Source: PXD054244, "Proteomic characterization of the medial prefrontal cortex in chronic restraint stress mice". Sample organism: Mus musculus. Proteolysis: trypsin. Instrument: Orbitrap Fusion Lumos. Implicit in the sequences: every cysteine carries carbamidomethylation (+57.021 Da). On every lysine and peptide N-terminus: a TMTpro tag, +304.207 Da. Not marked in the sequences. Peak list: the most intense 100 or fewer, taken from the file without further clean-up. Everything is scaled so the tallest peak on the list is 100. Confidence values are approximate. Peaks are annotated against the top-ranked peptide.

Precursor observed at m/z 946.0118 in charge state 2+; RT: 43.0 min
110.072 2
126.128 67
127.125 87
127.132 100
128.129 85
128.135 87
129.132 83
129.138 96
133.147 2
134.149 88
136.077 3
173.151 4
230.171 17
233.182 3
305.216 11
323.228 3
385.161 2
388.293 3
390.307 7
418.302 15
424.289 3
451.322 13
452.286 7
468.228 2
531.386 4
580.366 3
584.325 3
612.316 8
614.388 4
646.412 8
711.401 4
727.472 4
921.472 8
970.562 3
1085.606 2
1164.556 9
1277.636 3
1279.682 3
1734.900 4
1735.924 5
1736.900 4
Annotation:
mz,ion
451.322,y(1) +K
614.388,y(2) +Y
727.472,y(3) +L
970.562,y(5) +QD
418.302,b(1) +L
531.386,b(2) +L
646.412,b(3) +D
921.472,b(5) +CD
1164.556,b(7) +QD
1277.636,b(8) +L
390.307,a(1)
136.077,immonium Y
305.216,intact tag
126.128,reporter
127.125,reporter
127.132,reporter
128.129,reporter
128.135,reporter
129.132,reporter
129.138,reporter
133.147,reporter
134.149,reporter
Candidate peptides:
1. LLDCDQDLYK (confidence 99%)
Elemental formula: C71[13C]14H137N15[15N]4O26S
Calculated mass: 1890.0054 Da
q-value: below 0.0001
From protein: G protein-coupled receptor kinase 3 (Grk3, Q3UYH7)
Position in protein: 498-507
Neutral mass: 1890.009 Da
Order not fixed by the main ion series: C4-D5, Q6-D7